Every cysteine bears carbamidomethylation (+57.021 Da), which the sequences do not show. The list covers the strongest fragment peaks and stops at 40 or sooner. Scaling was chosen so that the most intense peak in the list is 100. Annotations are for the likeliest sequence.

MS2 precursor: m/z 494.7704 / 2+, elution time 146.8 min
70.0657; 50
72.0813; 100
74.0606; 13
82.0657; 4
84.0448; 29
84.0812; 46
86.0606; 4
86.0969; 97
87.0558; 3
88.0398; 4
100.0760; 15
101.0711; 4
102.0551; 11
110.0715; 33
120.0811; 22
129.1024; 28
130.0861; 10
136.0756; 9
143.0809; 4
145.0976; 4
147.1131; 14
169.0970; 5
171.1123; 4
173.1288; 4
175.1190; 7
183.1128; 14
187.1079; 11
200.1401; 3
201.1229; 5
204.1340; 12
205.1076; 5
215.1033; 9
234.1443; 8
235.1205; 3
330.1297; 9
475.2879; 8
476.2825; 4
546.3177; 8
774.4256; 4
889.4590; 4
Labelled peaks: y1 +K (147.1131) | y2 +S (234.1443) | y5 +GAL (475.2879) | y6 +A (546.3177) | y8 +DL (774.4256) | y9 +D (889.4590) | b2 +VD (215.1033) | b3 +D (330.1297) | y1-H2O (129.1024) | y1-NH3 (130.0861) | a2 (187.1079) | LS-CO internal (173.1288) | LS-H2O internal (183.1128) | LS internal (201.1229) | imm. V (72.0813) | imm. K-NH3 (84.0812) | imm. L/I (86.0969) | imm. D (88.0398)
Sequences that fit:
1. VDDLAGALSK | 95%
Modifications: none; Molecular formula: C42H73N11O16; Bond coverage: 7 of 9; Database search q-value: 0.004; Neutral mass: 987.526 Da; Order taken from the database: G6-L8

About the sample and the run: Sample origin: Taeniopygia guttata. Protease: trypsin. Precursors were fragmented using HCD; instrument: Q Exactive.